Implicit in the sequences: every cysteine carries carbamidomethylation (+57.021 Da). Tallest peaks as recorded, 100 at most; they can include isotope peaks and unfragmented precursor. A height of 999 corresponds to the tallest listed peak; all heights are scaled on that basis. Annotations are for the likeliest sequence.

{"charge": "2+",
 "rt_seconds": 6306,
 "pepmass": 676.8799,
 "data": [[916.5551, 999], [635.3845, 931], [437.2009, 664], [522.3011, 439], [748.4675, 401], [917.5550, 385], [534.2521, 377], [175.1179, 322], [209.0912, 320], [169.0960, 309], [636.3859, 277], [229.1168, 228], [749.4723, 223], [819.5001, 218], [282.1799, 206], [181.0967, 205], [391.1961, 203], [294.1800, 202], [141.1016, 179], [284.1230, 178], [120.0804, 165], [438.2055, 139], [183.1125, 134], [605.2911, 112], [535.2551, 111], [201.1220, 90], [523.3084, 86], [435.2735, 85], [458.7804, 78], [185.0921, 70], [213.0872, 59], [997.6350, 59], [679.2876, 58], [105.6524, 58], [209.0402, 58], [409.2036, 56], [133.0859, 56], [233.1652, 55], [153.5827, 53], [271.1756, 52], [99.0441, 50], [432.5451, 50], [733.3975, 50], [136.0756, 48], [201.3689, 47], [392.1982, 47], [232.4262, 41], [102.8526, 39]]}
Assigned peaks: y1 175.1179, y3 435.2735, y4 522.3011, y5 635.3845, y6 748.4675, y7 819.5001, y8 916.5551, y8^2+ 458.7804, b2 209.0912, b4 437.2009, b5 534.2521, b6 605.2911, y2-NH3 271.1756, a2 181.0967, a3 294.1800, a4 409.2036, int PA-CO 141.1016, int PA 169.0960, int LS-H2O 183.1125, int DP-CO 185.0921, int LS 201.1220, int DP 213.0872, int ID 229.1168, int PAI 282.1799, int DPA 284.1230, F immonium 120.0804, b4 iso1 438.2055, y4 iso1 523.3084, b5 iso1 535.2551, y5 iso1 636.3859, y6 iso1 749.4723, y8 iso1 917.5550
Plausible peptides: {"(-17.03)-QPIDPAILSFLR": "99%"}
Modified residues: cyclisation to pyroglutamate on the N-terminus
Precursor error: -3.5 ppm
Matched intensity: 90%
Neutral mass: 1351.745 Da
Order taken from the database: Q1-P2, I3-D4, F10-L11

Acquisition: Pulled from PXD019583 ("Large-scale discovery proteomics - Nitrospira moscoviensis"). Species sampled: Nitrospira moscoviensis. Experimental condition: run type: fraction series; strain: M-1; genome: NZ_CP011801.1; material: cells; medium: NOB mineral salts medium with nitrite; setting: membrane bioreactor, steady state; extract: soluble protein fraction, high pH reversed-phase fractionated; fraction: high pH fraction 7. The digestion used trypsin. Note that the instrument was Q Exactive.